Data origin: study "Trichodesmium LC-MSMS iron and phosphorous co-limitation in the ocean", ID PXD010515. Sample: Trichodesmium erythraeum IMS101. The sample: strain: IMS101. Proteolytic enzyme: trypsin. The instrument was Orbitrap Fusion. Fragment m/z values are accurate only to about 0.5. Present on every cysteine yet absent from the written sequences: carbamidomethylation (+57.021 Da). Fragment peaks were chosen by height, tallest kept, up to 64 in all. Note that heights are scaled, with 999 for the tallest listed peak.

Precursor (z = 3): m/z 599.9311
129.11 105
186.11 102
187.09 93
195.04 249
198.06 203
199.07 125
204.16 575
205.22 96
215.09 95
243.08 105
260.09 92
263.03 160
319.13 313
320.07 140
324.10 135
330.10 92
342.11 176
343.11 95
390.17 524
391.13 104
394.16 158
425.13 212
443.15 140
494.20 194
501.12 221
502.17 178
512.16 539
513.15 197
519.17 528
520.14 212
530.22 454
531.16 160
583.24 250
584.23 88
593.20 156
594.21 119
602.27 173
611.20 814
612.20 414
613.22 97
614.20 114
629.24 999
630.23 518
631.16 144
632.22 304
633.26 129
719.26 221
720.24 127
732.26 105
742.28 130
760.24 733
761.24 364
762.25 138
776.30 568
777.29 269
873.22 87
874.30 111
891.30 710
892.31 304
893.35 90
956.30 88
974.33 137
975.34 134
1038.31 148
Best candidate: HGFTSVMM[Oxidation]DGSLEADGK, probability 99%
PTMs: oxidation on M8
Chemical formula: C74H116N20O28S2
Share of listed intensity explained: 73%
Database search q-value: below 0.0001
Taxon: Trichodesmium erythraeum
Precursor neutral mass: 1796.771 Da
Identified fragments: 195.04 (b2); 204.16 (y2); 260.09 (y5(2+)); 319.13 (y3); 324.10 (b3-18); 342.11 (b3); 390.17 (y4); 391.13 (y4 isotope); 425.13 (b4-18); 443.15 (b4); 512.16 (b9(2+) or b5-18); 519.17 (y5); 520.14 (y5 isotope); 530.22 (b5); 531.16 (b5 isotope); 611.20 (b6-18); 612.20 (b6-18 isotope); 629.24 (b6); 630.23 (b6 isotope); 632.22 (y6); 633.26 (y6 isotope); 719.26 (y7); 720.24 (y7 isotope); 732.26 (a7); 742.28 (b7-18); 760.24 (b7); 761.24 (b7 isotope); 776.30 (y8); 777.29 (y8 isotope); 874.30 (y9-17); 891.30 (y9); 892.31 (y9 isotope); 1038.31 (y10)